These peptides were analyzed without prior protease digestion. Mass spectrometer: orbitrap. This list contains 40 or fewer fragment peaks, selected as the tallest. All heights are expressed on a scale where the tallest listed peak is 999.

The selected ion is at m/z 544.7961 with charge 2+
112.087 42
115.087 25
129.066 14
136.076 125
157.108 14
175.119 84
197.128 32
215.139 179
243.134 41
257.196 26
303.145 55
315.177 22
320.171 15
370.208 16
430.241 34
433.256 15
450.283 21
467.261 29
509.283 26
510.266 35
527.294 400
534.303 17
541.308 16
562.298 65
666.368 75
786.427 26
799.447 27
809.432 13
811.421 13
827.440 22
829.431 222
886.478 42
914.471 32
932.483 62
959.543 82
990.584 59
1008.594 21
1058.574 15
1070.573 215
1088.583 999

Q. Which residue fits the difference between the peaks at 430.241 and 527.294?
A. The residue mass of proline (P) is 97.053, which matches the gap of 97.053.

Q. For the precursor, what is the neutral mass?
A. The value is 1087.578 Da, the product of (m/z − 1.00728) and 2.

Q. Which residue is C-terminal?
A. Arginine, i.e. R.

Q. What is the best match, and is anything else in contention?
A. EIYRPPASR - near certain

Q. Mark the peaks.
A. 112.087 [immonium R-NH3]; 136.076 [immonium Y]; 157.108 [y1-H2O]; 175.119 [y1]; 215.139 [a2]; 243.134 [b2]; 315.177 [y3-H2O]; 320.171 [internal-YR]; 430.241 [y4]; 433.256 [internal-IYR]; 509.283 [y5-H2O]; 510.266 [y5-NH3]; 527.294 [y5]; 534.303 [a4]; 562.298 [b4]; 666.368 [y6-NH3]; 799.447 [a7]; 809.432 [b7-H2O]; 827.440 [b7]; 829.431 [y7-NH3]; 886.478 [a8]; 914.471 [b8]; 959.543 [y8]; 1088.583 [parent]

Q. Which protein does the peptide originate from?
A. Zinc finger CCCH domain-containing protein 14 (ZC3H14, Q6PJT7), residues 213 to 221.

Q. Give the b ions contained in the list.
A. b2, b4, b7 and b8.

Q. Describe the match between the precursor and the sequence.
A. The mass error is +0.2 ppm, as the calculated m/z is 544.7960.

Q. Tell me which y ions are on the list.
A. y1, y4, y5 and y8.